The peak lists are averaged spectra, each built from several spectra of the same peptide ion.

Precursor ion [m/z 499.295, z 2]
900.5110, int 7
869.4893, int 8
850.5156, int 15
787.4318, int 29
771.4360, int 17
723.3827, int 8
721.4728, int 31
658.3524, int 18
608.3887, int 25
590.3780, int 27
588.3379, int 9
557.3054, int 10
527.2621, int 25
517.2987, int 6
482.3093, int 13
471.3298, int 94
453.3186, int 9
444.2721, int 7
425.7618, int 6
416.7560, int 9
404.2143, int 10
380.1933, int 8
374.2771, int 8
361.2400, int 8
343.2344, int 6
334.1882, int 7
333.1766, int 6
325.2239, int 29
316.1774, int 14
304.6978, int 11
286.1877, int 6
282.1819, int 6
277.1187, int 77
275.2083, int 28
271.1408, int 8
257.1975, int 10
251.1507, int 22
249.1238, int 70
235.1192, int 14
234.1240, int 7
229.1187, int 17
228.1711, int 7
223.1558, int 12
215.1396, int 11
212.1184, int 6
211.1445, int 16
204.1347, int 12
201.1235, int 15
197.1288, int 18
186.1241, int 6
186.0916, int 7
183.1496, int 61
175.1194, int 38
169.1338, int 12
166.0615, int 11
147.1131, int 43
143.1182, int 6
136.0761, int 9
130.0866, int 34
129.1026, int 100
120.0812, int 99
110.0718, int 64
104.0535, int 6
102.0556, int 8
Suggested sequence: FEIHPVKK (confident)
Formula: C48H76N12O11
Monoisotopic mass: 996.5757 Da
Explained intensity: 68%
Protein match: Undecaprenyl-phosphate 4-deoxy-4-formamido-L-arabinose transferase (arnC, P77757)
Residues: 2-9
Taxon: Escherichia coli
Residues the ladder does not order: none
What each peak is: 147.1131 [y1 +K]; 275.2083 [y2 +K]; 374.2771 [y3 +V]; 471.3298 [y4 +P]; 608.3887 [y5 +H]; 304.6978 [y5²⁺]; 721.4728 [y6 +I]; 361.2400 [y6²⁺]; 850.5156 [y7 +E]; 425.7618 [y7²⁺]; 277.1187 [b2 +FE]; 527.2621 [b4 +IH]; 723.3827 [b6 +PV]; 129.1026 [y1-H2O]; 130.0866 [y1-NH3]; 257.1975 [y2-H2O]; 453.3186 [y4-H2O]; 416.7560 [y7-H2O²⁺]; 249.1238 [a2]; 169.1338 [int. PV-CO]; 197.1288 [int. PV]; 223.1558 [int. IH-CO]; 228.1711 [int. VK]; 235.1192 [int. HP]; 251.1507 [int. IH]; 325.2239 [int. PVK]; 334.1882 [int. HPV]; 380.1933 [int. EIH]; 102.0556 [immonium E]; 110.0718 [immonium H]; 120.0812 [immonium F]

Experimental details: The sample is from Escherichia coli. Dissociation method: HCD.